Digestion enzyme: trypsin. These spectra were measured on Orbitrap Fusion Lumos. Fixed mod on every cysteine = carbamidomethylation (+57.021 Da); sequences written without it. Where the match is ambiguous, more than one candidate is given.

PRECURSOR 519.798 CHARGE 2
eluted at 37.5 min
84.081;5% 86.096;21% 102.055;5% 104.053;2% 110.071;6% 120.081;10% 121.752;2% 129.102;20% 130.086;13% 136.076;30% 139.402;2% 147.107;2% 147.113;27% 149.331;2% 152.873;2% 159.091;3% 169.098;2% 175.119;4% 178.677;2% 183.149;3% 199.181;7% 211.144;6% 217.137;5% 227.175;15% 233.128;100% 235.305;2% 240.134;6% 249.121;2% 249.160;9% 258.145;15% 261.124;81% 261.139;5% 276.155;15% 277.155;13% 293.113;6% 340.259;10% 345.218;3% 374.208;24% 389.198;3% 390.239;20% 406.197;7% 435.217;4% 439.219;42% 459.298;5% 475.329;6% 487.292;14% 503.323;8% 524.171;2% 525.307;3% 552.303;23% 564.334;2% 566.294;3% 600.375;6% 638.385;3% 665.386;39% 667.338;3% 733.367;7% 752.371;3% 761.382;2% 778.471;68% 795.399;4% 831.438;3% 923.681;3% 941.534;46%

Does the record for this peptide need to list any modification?
No, there is none to report.

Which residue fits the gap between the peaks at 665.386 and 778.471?
Here the gap is 113.085, a match for leucine or isoleucine (L/I) with its residue mass of 113.084.

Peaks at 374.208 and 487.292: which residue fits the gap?
The spacing of 113.084 matches leucine or isoleucine (L/I), whose residue mass is 113.084.

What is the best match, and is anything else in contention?
PYILIYEK, confident

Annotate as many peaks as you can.
| m/z | ion |
|---|---|
| 84.08 | imm K-NH3 |
| 86.10 | imm L/I |
| 102.06 | imm E |
| 129.10 | y1-H2O |
| 130.09 | y1-NH3 |
| 136.08 | imm Y |
| 147.11 | y1 |
| 199.18 | IL-CO internal |
| 227.18 | IL internal |
| 233.13 | a2 |
| 249.16 | YI-CO internal |
| 258.15 | y2-H2O |
| 261.12 | b2 |
| 276.16 | y2 |
| 277.16 | YI internal |
| 293.11 | YE internal |
| 340.26 | ILI internal |
| 374.21 | b3 |
| 390.24 | YIL internal |
| 406.20 | IYE internal |
| 439.22 | y3 |
| 459.30 | a4 |
| 487.29 | b4 |
| 503.32 | YILI internal |
| 552.30 | y4 |
| 600.38 | b5 |
| 665.39 | y5 |
| 778.47 | y6 |
| 941.53 | y7 |

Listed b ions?
b2, b3, b4 and b5.

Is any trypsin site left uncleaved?
None were missed.